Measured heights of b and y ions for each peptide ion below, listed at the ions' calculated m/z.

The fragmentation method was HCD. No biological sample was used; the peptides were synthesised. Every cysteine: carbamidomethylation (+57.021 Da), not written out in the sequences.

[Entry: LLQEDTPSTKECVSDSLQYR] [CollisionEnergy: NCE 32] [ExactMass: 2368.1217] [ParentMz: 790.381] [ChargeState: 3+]
         m/z         相対強度           帰属
======================================
     175.119        11.45           y1
     227.175        29.57           b2
     338.182         9.28           y2
     355.234        19.23           b3
     466.241        11.25           y3
     484.277         4.79           b4
     579.325         7.00           y4
     599.304         3.56           b5
     666.357        42.99           y5
     692.830        12.07        y11++
     700.351         4.51           b6
     743.354        10.58        y12++
     781.384        21.42           y6
     786.870        10.42        y13++
     835.396       100.00        y14++
     868.416        62.50           y7
     885.920        36.62        y15++
     943.433        23.50        y16++
     967.484        19.45           y8
    1007.955        40.43        y17++
    1071.984        21.34        y18++
    1127.515        23.66           y9
    1128.526        20.04        y19++
    1256.558        27.15          y10
    1384.653         8.18          y11
    1485.700         3.72          y12
    1572.732         4.05          y13
    1669.785         6.15          y14

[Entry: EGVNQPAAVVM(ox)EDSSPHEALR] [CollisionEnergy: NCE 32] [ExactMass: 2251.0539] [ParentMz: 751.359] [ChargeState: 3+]
         m/z         相対強度           帰属
======================================
     175.119        22.85           y1
     187.071        30.88           b2
     286.140        15.33           b3
     288.203         8.34           y2
     313.174         4.25         y5++
     359.240        22.79           y3
     361.701        12.15         y6++
     400.183        20.03           b4
     448.733         6.29         y8++
     488.283        15.34           y4
     506.246         3.53         y9++
     528.241        15.76           b5
     570.768         2.52        y10++
     625.342         8.57           y5
     644.285        26.68        y11++
     693.820        27.25        y12++
     696.331         3.89           b7
     722.394        64.16           y6
     743.354        18.97        y13++
     767.368         4.26           b8
     778.872        23.28        y14++
     809.426        21.03           y7
     814.391        10.46        y15++
     862.917       100.00        y16++
     866.437         4.64           b9
     896.458        42.53           y8
    1011.485        31.54           y9
    1140.528        39.58          y10
    1287.563        34.16          y11
    1386.632        27.15          y12
    1485.700         5.56          y13

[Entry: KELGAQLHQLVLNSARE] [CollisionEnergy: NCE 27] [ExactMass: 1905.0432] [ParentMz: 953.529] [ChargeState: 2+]
         m/z         相対強度           帰属
======================================
     258.145         7.62           b2
     371.229        14.65           b3
     375.199         5.15           y3
     462.231         9.42           y4
     499.287         7.78           b5
     576.274        10.17           y5
     627.346         7.07           b6
     689.358        21.14           y6
     740.430        17.10           b7
     768.418        19.84        y14++
     788.426       100.00           y7
     824.960        44.87        y15++
     877.489        13.66           b8
     889.481        41.97        y16++
     901.510        19.71           y8
    1005.548        12.20           b9
    1029.569        27.29           y9
    1166.628        32.89          y10
    1217.700        13.73          b11
    1279.712         8.92          y11

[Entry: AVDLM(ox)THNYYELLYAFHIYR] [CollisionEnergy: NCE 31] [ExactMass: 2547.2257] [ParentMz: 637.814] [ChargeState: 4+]
         m/z         相対強度           帰属
======================================
     171.113        73.19           b2
     175.119        20.65           y1
     286.140        24.63           b3
     294.666        20.21         y4++
     338.182        18.53           y2
     368.200        17.75         y5++
     403.719        16.86         y6++
     451.266        21.67           y3
     485.251        32.28         y7++
     541.793        12.98         y8++
     588.325        41.70           y4
     598.335        12.99         y9++
     662.856        10.82        y10++
     735.394        56.10           y5
     744.388         5.48        y11++
     793.381        27.29       y18+++
     806.431        78.76           y6
     825.919         4.01        y12++
     826.403         5.36       y19+++
     951.470         4.27        y14++
     969.494       100.00           y7
    1082.578        28.59           y8
    1195.662        14.45           y9

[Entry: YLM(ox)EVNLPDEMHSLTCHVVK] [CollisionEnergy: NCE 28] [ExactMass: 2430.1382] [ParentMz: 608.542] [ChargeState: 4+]
         m/z         相対強度           帰属
======================================
     147.113         2.87           y1
     173.128         0.99         y3++
     246.181         2.90           y2
     277.155         2.58           b2
     424.190         4.20           b3
     472.255         1.60         y8++
     518.246        31.23       y13+++
     540.785         1.63         y9++
     553.233         7.57           b4
     555.941         1.81       y14+++
     606.305         2.48        y10++
     642.339         1.44           y5
     652.301         9.62           b5
     670.826         4.53        y11++
     719.004         2.85       y18+++
     728.340         9.30        y12++
     729.329         3.73       b18+++
     743.387         3.10           y6
     766.344        25.56           b6
     776.866       100.00        y13++
     833.408         4.41        y14++
     856.471         2.14           y7
     879.428         3.12           b7
     890.429         3.14        y15++
     943.503         4.35           y8
    1080.562         1.39           y9

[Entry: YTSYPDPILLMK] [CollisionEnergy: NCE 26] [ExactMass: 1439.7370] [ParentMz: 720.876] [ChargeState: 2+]
         m/z         相対強度           帰属
======================================
     147.113         2.37           y1
     265.118        24.62           b2
     278.153         3.74           y2
     352.150         8.45           b3
     391.237         3.59           y3
     463.773        17.31         y8++
     504.321         3.73           y4
     515.214         2.39           b4
     545.304         7.75         y9++
     639.344         0.92        y11++
     714.458        23.49           y6
     727.293         0.62           b6
     829.485         3.95           y7
     926.538       100.00           y8
    1050.514         0.39           b9
    1089.601        11.60           y9
    1163.598         0.42          b10
    1176.633        38.26          y10
    1277.681         4.87          y11

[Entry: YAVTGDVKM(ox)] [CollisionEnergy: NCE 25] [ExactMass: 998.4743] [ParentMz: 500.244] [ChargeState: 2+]
         m/z         相対強度           帰属
======================================
     166.053         7.66           y1
     235.108        95.85           b2
     294.148        10.22           y2
     333.660         1.36         y6++
     334.176        21.97           b3
     383.194        17.21         y7++
     393.217        12.95           y3
     418.713         1.37         y8++
     435.224         8.95           b4
     492.245         1.19           b5
     508.244         4.07           y4
     565.265        43.75           y5
     607.272         2.14           b6
     666.313       100.00           y6
     706.341         2.39           b7
     765.381        80.52           y7
     834.436         1.56           b8
     836.418        19.70           y8

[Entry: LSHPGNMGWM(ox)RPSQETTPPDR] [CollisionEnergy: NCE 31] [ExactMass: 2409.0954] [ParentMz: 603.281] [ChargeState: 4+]
         m/z         相対強度           帰属
======================================
     175.119        29.27           y1
     194.103         2.14         y3++
     201.123        11.73           b2
     242.629        37.11         y4++
     290.146         3.58           y2
     293.153         1.93         y5++
     338.182        25.73           b3
     369.174         1.77         b7++
     387.199        29.61           y3
     397.684         2.84         b8++
     484.251       100.00           y4
     564.270         2.23        y10++
     585.299        36.04           y5
     606.299        12.71           b6
     642.292         9.94        b11++
     686.347        13.88           y6
     715.838         6.99        y12++
     734.335         6.41        b13++
     737.334         7.36       y19+++
     737.340         7.36           b7
     794.361        13.27           b8
     798.364        17.05        b14++
     808.878         5.10        y13++
     815.389         6.29           y7
     837.389         5.98        y14++
     862.885        16.89        b15++
     913.409         5.74        b16++
     980.441         2.06           b9
    1030.480         2.90           y9

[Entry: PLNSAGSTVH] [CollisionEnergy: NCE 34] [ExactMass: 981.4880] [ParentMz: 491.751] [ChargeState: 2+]
         m/z         相対強度           帰属
======================================
     156.077       100.00           y1
     211.144        38.84           b2
     255.145        19.71           y2
     325.187        18.81           b3
     356.193         8.62           y3
     412.219         5.28           b4
     443.225         6.66           y4
     483.256         4.72           b5
     500.246        17.92           y5
     540.278         1.05           b6
     571.283        13.68           y6
     627.310         0.81           b7
     658.315        18.26           y7
     728.357         1.06           b8
     772.358        36.28           y8
     885.442        14.51           y9

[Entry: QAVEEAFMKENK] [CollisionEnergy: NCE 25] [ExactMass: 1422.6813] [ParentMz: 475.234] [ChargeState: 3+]
         m/z         相対強度           帰属
======================================
     147.113         6.90           y1
     200.103         6.47           b2
     259.650         1.03         y4++
     261.156        14.23           y2
     299.171         1.89           b3
     325.171         3.67         y5++
     390.198         5.40           y3
     398.705        10.85         y6++
     428.214         0.86           b4
     434.223        28.37         y7++
     498.745        36.06         y8++
     518.293        12.14           y4
     557.257         1.10           b5
     563.266       100.00         y9++
     582.274         1.01        b10++
     612.800        48.41        y10++
     628.294         1.19           b6
     639.295         5.26        b11++
     648.319        14.33        y11++
     649.334        16.31           y5
     775.362         0.62           b7
     796.402        10.59           y6
     867.439         7.73           y7
     996.482         4.10           y8
    1125.525         1.23           y9

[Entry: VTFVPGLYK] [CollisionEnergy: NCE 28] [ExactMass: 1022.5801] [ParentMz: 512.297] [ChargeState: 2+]
         m/z         相対強度           帰属
======================================
     147.113         1.77           y1
     201.123        27.88           b2
     289.171         3.40         y5++
     310.176         5.76           y2
     338.705         0.40         y6++
     348.192         6.92           b3
     412.239         0.38         y7++
     423.260         1.29           y3
     447.260         1.79           b4
     462.763         1.99         y8++
     480.282         2.32           y4
     577.334       100.00           y5
     676.403        22.91           y6
     714.419         0.15           b7
     823.471        57.28           y7
     924.519        20.53           y8

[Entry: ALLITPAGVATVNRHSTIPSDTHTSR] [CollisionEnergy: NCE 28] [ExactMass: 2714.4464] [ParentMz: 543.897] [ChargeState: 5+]
         m/z         相対強度           帰属
======================================
     175.119         2.08           y1
     185.128       100.00           b2
     250.632         7.06         y4++
     262.151         1.41           y2
     298.213        45.51           b3
     301.156        43.36         y5++
     358.670         1.52         y6++
     363.199        10.69           y3
     411.297         5.11           b4
     450.712        56.10         y8++
     500.258         5.94           y4
     507.254         3.98         y9++
     512.344         3.47           b5
     536.933         2.20       y14+++
     569.956         5.35       y15+++
     601.305        15.30           y5
     603.638        15.36       y16+++
     627.317        33.33       y17+++
     660.340         7.46       y18+++
     679.347        31.71       y19+++
     703.026        25.00       y20+++
     716.332         2.47           y6
     735.377        99.61       y21+++
     737.456         2.07           b8
     769.060        50.05       y22+++
     804.896         2.78        y14++
     806.754         1.89       y23+++
     854.430         2.81        y15++
     900.417        38.62           y8
     904.954         5.73        y16++
     940.472        13.60        y17++
    1013.501         1.72           y9
    1018.517         6.45        y19++
    1054.036         3.16        y20++
    1114.549         1.26          y10

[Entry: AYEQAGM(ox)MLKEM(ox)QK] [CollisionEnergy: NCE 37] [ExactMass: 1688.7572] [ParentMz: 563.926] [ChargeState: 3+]
         m/z         相対強度           帰属
======================================
     147.113        46.00           y1
     235.108       100.00           b2
     275.171        13.79           y2
     422.207        22.12           y3
     462.238         8.35         y7++
     551.249        45.19           y4
     564.267        53.91         y9++
     599.785        53.86        y10++
     663.814         8.72        y11++
     679.344        62.89           y5
     792.428        33.98           y6
     923.469        30.62           y7
    1127.526        19.20           y9
    1198.563        19.74          y10

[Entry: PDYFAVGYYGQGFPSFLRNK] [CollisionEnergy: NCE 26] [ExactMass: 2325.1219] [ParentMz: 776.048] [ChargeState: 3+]
         m/z         相対強度           帰属
======================================
     147.113         6.55           y1
     213.087        46.53           b2
     261.156        14.01           y2
     376.150        44.53           b3
     431.251        31.15         y7++
     523.219        14.43           b4
     533.296         3.86         y9++
     594.256        31.10           b5
     597.325         4.08        y10++
     625.836        16.11        y11++
     693.324        33.35           b6
     707.367        10.72        y12++
     788.899        13.22        y13++
     817.410       100.00        y14++
     861.494        68.99           y7
     866.944        58.84        y15++
     902.462        73.78        y16++
     913.409        11.62           b8
     975.997        35.62        y17++
    1033.494        14.59        b18++
    1057.528        49.54        y18++
    1065.584        15.15           y9
    1115.042        27.51        y19++
    1250.664        10.66          y11